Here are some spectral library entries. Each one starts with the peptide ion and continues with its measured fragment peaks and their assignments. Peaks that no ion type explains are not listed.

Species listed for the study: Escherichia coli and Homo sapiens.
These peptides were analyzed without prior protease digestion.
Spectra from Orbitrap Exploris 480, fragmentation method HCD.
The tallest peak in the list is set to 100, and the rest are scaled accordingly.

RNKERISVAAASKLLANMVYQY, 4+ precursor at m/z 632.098
136.076 <100> <immonium Y>
182.081 <50> <y1>
186.087 <7> <internal AN>
246.091 <6> <internal NM>
292.129 <40> <y2-H2O>
293.111 <19> <y2-NH3>
299.173 <5> <internal LAN>
310.140 <10> <y2>
317.128 <6> <internal ANM>
345.160 <4> <internal NMV>
456.177 <14> <y3-NH3>
546.666 <5> <b15^3>
563.330 <4> <b10^2>
570.349 <8> <b16^3>
598.848 <9> <b11^2>
608.358 <13> <b17^3>
642.366 <13> <b12^2>
652.038 <19> <b18^3>
685.063 <18> <b19^3>
706.409 <22> <b13^2>
739.415 <5> <b20^3>
753.939 <5> <b14-H2O^2>
762.946 <17> <b14^2>
819.493 <14> <b15^2>
855.013 <9> <b16^2>
912.033 <5> <b17^2>
ID confidence: 99%

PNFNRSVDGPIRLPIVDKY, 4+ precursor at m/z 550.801
120.081 <69> <immonium F>
136.076 <100> <immonium Y>
182.081 <54> <y1>
184.109 <17> <a2>
212.103 <38> <b2>
310.176 <35> <y2>
635.881 <23> <y11^2>
693.399 <16> <y12^2>
701.721 <38> <y18^3>
733.908 <28> <b13^2>
838.968 <31> <b15^2>
888.503 <17> <b16^2>
912.418 <48> <b8-H2O>
930.436 <30> <b8>
946.014 <25> <b17^2>
969.440 <22> <b9-H2O>
ID confidence: 99%